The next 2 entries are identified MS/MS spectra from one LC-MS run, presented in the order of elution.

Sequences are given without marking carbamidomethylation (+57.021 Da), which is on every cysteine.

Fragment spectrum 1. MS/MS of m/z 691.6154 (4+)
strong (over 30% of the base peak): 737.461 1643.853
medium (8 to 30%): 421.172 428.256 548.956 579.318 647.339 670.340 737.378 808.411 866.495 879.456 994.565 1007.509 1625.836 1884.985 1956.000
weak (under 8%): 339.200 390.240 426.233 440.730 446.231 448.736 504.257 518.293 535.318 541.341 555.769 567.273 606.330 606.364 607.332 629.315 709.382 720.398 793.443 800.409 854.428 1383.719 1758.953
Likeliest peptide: GIHAIGGMAAQIPIRNNEEANAVAFAK 90%
Molecular formula: C120H195N37O36S | Theoretical neutral mass: 2762.4286 Da | Precursor mass error: +1.4 ppm | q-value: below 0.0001 | Measured neutral mass: 2762.432 Da
Annotation: 339.200 = internal-QIP, 504.257 = b11++, 518.293 = y5-NH3, 535.318 = y5, 606.330 = b7, 606.364 = y6, 709.382 = a8, 720.398 = y7, 737.378 = b8, 800.409 = b24+++, 808.411 = b9, 879.456 = b10, 1007.509 = b11, 1625.836 = y15-H2O, 1643.853 = y15, 1884.985 = y17, 1956.000 = y18

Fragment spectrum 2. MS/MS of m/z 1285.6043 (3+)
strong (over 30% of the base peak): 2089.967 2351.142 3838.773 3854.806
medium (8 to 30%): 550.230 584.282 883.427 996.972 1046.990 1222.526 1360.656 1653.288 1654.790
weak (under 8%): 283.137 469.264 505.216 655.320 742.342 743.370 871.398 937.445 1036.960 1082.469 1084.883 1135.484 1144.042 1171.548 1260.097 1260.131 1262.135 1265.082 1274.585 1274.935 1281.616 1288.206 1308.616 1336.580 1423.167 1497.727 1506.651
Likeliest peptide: DFWTPTNTTASNPAPFNQVPVASTYYLESADFFR 90%
Molecular formula: C178H248N42O55 | Theoretical neutral mass: 3853.7900 Da | Precursor mass error: +0.3 ppm | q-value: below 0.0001 | Measured neutral mass: 3853.791 Da
Annotation: 283.137 = internal-NPA, 469.264 = y3, 550.230 = b4, 584.282 = y4, 655.320 = y5, 742.342 = y6, 871.398 = y7, 883.427 = y15++, 996.972 = y17++, 1135.484 = b10, 1222.526 = b11, 1260.131 = y22++, 1308.616 = y23-NH3++, 1336.580 = b12, 1360.656 = y24++, 1653.288 = y30++, 2089.967 = b19, 2351.142 = y20, 3854.806 = precursor

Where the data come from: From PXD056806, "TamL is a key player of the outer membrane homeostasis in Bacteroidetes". The sample was sourced from Flavobacterium johnsoniae. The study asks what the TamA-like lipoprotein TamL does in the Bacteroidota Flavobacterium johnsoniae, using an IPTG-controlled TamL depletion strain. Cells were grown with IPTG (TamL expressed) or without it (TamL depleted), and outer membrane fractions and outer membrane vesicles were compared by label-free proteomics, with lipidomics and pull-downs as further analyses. Protease: trypsin. Run on timsTOF Pro.